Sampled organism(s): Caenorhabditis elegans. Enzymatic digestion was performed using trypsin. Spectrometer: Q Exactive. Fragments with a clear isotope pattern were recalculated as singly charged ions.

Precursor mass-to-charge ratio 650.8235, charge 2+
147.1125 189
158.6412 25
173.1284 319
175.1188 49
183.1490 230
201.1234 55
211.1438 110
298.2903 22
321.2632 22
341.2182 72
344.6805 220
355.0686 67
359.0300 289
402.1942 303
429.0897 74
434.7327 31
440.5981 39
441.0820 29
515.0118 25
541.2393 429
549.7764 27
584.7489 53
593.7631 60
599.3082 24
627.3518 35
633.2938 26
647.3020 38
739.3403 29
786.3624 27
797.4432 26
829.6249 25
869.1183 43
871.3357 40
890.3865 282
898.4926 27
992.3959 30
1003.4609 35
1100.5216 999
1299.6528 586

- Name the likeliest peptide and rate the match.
  TVPLNEDEQQK, 0.99

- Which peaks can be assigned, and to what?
  y1 (147.11) | a2 (173.13) | b2 (201.12) | y5 (647.30) | y7 (890.39) | y8 (1003.46) | y9 (1100.52)

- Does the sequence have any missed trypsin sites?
  No missed sites.

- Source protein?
  AO13 ankyrin (unc-44, Q17343), residues 1715 to 1725.